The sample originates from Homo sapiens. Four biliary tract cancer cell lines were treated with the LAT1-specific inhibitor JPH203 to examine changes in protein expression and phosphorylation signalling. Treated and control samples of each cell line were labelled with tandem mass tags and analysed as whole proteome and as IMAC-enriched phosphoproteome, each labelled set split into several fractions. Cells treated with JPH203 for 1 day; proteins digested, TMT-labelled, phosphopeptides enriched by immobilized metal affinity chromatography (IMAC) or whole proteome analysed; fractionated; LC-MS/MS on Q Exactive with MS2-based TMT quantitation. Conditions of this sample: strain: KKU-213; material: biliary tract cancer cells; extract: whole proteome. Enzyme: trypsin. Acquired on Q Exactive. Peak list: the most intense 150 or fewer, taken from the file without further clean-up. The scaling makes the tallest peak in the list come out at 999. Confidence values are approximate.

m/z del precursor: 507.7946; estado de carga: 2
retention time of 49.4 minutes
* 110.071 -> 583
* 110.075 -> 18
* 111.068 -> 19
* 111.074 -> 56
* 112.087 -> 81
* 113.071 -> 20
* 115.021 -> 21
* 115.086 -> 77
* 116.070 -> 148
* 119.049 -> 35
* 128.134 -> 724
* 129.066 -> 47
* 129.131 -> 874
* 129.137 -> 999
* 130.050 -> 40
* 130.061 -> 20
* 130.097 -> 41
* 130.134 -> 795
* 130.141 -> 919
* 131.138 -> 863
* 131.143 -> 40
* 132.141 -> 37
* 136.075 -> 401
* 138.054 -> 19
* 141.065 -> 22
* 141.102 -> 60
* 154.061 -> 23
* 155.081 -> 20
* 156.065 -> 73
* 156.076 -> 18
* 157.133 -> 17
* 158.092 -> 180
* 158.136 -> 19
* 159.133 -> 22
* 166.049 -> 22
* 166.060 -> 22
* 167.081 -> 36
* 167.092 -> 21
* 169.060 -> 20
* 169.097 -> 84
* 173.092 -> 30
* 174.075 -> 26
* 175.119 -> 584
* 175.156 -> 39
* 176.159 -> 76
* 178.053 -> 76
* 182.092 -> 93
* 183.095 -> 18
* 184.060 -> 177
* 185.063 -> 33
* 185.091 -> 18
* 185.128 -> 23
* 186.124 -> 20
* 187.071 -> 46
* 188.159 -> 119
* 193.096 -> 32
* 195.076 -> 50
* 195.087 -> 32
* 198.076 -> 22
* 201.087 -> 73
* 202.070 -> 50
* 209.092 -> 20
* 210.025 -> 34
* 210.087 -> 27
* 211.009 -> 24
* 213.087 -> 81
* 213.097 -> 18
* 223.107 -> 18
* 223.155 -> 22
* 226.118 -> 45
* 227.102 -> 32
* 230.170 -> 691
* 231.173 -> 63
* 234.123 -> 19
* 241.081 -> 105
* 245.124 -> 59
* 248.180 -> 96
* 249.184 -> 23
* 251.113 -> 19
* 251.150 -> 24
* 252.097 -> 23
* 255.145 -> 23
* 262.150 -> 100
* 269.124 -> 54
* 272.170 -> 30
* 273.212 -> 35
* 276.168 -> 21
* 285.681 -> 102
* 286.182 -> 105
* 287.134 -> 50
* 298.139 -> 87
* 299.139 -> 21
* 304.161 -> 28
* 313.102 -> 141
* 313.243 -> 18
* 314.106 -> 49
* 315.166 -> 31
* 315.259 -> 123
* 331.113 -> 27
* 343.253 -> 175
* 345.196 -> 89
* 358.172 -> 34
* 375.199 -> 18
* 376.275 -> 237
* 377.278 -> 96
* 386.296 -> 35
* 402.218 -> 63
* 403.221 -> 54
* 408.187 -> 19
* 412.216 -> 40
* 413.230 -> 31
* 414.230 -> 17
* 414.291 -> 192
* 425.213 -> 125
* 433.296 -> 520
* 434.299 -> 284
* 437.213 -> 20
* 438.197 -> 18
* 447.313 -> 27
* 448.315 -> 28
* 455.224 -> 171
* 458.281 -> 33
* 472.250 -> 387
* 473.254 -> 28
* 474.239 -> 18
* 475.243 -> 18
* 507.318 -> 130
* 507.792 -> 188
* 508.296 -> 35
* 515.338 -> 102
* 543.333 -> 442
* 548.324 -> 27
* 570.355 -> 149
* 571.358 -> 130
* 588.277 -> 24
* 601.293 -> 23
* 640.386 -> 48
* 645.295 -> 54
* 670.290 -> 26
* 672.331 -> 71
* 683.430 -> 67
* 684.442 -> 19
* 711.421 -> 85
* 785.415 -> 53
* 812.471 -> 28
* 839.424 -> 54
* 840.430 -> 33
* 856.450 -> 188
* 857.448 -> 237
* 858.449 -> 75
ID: (tmt)-LAEPAER
Conf.: almost certain
Elemental formula: C41[13C]4H76N11[15N]O14
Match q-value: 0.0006
Observed mass: 1013.575 Da
Annotation:
175.119 → y(1)
304.161 → y(2)
375.199 → y(3)
472.250 → y(4)
601.293 → y(5)
672.331 → y(6)
343.253 → b(1)
414.291 → b(2)
543.333 → b(3)
640.386 → b(4)
711.421 → b(5)
158.092 → y(1)-17
287.134 → y(2)-17
358.172 → y(3)-17
455.224 → y(4)-17
315.259 → a(1)
386.296 → a(2)
515.338 → a(3)
683.430 → a(5)
507.792 → prec^2+
298.139 → internal AEP
112.087 → R-17 immonium
230.170 → intact tag
128.134 → reporter ion
129.131 → reporter ion
129.137 → reporter ion
130.134 → reporter ion
130.141 → reporter ion
131.138 → reporter ion
131.143 → reporter ion
132.141 → reporter ion M+1
231.173 → intact tag M+1
473.254 → y(4) M+1
508.296 → prec^2+ M+1